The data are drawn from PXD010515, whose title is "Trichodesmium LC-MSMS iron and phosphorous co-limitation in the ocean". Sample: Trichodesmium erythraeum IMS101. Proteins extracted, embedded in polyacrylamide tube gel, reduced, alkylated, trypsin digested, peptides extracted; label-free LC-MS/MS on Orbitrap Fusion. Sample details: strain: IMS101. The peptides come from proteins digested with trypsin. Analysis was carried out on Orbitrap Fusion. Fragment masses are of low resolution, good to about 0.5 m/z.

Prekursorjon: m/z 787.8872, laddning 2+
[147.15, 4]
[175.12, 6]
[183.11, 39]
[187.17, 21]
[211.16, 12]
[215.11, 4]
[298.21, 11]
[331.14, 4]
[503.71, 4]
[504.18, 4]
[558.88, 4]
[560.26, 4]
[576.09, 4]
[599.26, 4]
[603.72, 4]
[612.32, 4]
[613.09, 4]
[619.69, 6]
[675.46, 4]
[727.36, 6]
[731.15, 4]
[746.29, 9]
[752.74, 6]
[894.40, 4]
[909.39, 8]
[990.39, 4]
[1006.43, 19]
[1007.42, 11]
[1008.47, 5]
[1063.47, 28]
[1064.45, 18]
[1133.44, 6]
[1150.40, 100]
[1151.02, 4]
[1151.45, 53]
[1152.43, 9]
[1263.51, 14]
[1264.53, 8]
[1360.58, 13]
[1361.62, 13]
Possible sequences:
1) TIPISGPYFC[+57.0215]YTR	99%
Modified residues: carbamidomethylation on C10; Formula: C73H107N17O20S; Theoretical neutral mass: 1573.7599 Da; Explained intensity: 58%; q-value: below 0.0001; Source protein: Aldehyde dehydrogenase (Acceptor) (Tery_2599, Q111M9); Species: Trichodesmium erythraeum; Observed mass: 1573.760 Da; Stretches of unproven order: T1-I2, C10-T12
Assigned peaks:
mz,ion
175.12,y1
599.26,y4
746.29,y5
909.39,y6
1006.43,y7
504.18,y7²⁺
1063.47,y8
1150.40,y9
1263.51,y10
1360.58,y11
215.11,b2
1133.44,y9-NH3
187.17,a2
1007.42,y7 13C
1064.45,y8 13C
1264.53,y10 13C
1361.62,y11 13C